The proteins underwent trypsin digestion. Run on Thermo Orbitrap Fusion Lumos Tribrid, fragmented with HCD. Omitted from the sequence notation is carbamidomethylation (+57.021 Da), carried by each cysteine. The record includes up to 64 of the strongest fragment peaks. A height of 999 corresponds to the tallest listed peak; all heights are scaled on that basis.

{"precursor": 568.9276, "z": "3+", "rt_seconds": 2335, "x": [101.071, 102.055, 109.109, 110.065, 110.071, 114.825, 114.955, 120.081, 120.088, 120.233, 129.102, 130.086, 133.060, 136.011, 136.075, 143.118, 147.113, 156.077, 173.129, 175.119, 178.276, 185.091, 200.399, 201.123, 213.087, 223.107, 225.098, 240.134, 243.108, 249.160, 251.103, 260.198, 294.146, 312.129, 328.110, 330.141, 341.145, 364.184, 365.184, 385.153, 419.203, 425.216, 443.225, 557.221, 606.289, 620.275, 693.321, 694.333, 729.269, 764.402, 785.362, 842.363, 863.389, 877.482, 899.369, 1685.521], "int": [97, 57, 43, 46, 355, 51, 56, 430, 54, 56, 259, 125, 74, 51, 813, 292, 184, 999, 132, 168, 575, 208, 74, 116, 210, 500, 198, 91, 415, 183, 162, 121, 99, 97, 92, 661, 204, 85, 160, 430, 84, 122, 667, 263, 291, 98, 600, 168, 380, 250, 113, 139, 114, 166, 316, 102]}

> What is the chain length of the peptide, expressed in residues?
16 residues.

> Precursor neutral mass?
1703.761 Da, calculated as (m/z − 1.00728) × 3.

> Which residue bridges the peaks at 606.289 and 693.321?
Between the peaks lies a gap of 87.032, matching serine (S), for which the residue mass is 87.032.

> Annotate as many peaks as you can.
- 156.077: y1 +H
- 243.108: y2 +S
- 330.141: y3 +S
- 443.225: y4 +L
- 606.289: y5 +Y
- 693.321: y6 +S
- 213.087: b2 +DP
- 328.110: b3 +D
- 557.221: b5 +QT
- 729.269: b7 +DG
- 899.369: b9 +LG
- 225.098: y2-18
- 312.129: y3-18
- 425.216: y4-18
- 185.091: a2
- 173.129: int LS-28
- 201.123: int LS
- 223.107: int SY-28
- 251.103: int SY
- 341.145: int PDQ
- 364.184: int LSY
- 101.071: imm Q
- 110.071: imm H
- 136.075: imm Y

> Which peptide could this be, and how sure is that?
1. DPDQTDGLGLSYLSSH	99%